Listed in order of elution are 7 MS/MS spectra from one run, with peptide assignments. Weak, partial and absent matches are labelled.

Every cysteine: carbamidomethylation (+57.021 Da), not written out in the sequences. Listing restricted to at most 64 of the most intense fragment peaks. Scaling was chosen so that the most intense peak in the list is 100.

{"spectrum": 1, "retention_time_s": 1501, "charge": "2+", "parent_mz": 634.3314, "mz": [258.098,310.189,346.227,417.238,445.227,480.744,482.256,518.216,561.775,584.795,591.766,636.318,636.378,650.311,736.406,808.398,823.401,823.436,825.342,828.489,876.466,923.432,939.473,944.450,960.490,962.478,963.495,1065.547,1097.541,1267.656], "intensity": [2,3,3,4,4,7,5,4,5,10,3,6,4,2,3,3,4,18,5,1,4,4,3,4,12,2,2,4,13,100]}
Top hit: VAHHSYLDGLR (very high, 99%)
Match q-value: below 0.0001
Fragment annotation: 736.406 [y6]; 823.436 [y7]; 960.490 [y8]; 480.744 [y8(2+)]; 1097.541 [y9]; 584.795 [y10(2+)]; 445.227 [b4]; 808.398 [b7]; 923.432 [b8]

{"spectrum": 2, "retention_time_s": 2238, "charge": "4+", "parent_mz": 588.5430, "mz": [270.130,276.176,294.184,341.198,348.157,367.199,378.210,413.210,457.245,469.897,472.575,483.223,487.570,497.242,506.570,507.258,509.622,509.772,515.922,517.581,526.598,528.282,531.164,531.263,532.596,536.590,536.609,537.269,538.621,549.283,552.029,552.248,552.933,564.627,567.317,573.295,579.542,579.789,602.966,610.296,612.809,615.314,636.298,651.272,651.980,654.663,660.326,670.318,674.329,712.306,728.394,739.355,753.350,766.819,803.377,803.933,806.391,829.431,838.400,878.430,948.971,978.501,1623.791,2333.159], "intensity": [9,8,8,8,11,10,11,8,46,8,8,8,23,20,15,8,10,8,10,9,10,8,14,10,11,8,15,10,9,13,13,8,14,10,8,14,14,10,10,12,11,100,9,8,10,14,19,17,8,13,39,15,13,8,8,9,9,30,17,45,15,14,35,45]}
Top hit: ENKGQAISHKEDNATLSAYFK (high, 90%)
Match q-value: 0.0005
Fragment annotation: 294.184 [y2]; 457.245 [y3]; 528.282 [y4]; 615.314 [y5]; 728.394 [y6]; 829.431 [y7]; 1623.791 [b15]; 270.130 [b5-H2O(2+)]; 610.296 [b6-H2O]; 660.326 [b12-H2O(2+)]; 753.350 [b14-NH3(2+)]; 803.377 [b15-H2O(2+)]

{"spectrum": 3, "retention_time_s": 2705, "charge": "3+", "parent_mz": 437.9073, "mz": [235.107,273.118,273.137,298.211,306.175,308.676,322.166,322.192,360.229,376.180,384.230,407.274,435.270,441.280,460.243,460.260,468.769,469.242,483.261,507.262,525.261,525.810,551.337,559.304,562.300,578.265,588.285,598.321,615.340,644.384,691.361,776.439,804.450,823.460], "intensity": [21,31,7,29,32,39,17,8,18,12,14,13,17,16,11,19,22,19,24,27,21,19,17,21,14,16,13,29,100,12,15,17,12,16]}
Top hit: DFIIAHPSANVK (high, 90%)
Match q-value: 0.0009
Fragment annotation: 360.229 [y3]; 615.340 [y6]; 468.769 [y9(2+)]; 376.180 [b3]; 598.321 [y6-NH3]; 460.260 [y9-NH3(2+)]; 525.261 [b10-NH3(2+)]; 235.107 [a2]; 273.118 [int(SAN)]; 298.211 [int(IIA)]; 435.270 [int(IIAH)]; 469.242 [int(PSANV)]

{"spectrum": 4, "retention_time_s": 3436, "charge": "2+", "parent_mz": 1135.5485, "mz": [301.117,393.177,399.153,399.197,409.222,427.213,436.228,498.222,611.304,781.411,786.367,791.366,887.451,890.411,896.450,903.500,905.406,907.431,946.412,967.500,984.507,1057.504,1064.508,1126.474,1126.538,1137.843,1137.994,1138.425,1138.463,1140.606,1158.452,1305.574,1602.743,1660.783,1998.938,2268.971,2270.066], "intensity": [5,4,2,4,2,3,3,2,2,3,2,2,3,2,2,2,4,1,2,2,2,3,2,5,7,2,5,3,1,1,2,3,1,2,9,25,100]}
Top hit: GVDPEIGLNAQDGVNQNGVMDK (high, 90%)
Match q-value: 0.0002
Fragment annotation: 393.177 [y3]; 791.366 [y7]; 905.406 [y8]; 1602.743 [y15]; 1998.938 [y19]; 1057.504 [y20(2+)]; 498.222 [b5]; 611.304 [b6]; 781.411 [b8]; 1126.538 [precursor-H2O(2+)]; 2270.066 [precursor]

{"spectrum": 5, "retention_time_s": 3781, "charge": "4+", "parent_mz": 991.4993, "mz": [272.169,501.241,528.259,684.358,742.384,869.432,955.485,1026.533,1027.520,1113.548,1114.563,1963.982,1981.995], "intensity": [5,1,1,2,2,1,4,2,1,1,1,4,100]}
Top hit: GYDNPIYKSAVYPFRPINPPYIPKDYNGIGSYQR (low, 60%)
Fragment annotation: 1981.995 [b17]; 1963.982 [b17-H2O]

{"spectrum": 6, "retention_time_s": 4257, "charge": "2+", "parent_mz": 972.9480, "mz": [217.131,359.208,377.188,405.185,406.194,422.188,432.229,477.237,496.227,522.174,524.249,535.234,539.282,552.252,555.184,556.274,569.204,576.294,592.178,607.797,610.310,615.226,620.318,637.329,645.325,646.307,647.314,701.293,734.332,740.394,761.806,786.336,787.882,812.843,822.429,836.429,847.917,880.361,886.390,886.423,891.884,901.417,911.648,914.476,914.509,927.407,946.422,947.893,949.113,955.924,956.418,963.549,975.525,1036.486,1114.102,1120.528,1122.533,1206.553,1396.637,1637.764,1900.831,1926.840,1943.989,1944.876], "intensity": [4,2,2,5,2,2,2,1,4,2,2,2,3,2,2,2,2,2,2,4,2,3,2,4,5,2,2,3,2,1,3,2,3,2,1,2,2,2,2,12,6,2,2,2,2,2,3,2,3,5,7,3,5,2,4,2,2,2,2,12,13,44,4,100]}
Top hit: GSYPFICSFPGHVAM(+15.99)MK (low, 50%) or GSYPFICSFPGHVAMM(+15.99)K (low, 40%)
Positional isomers that this scan does not fully resolve.
Fragment annotation (top candidate): 496.227 [y4]; 886.423 [y8]; 1120.528 [y10]; 1637.764 [y14]; 552.252 [b5]; 432.229 [y4-CH4SO]; 822.429 [y8-CH4SO]; 647.314 [b6-H2O]; 524.249 [a5]; 1944.876 [precursor]

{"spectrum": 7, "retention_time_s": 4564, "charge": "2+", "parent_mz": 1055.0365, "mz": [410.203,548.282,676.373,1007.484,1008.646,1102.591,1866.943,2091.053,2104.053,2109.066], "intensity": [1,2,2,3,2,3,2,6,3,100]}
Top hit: EIGQLGFFDPESIKPEFR (low, 60%)
Fragment annotation: 548.282 [y4]; 676.373 [y5]; 1102.591 [y9]; 1866.943 [y16]; 1007.484 [b9]; 410.203 [b4-H2O]; 2109.066 [precursor]

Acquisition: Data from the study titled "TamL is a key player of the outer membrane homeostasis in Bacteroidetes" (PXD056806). Sample origin: Flavobacterium johnsoniae. The sample: medium: CYE medium. Protein digestion was performed with trypsin. The mass spectrometer was timsTOF Pro.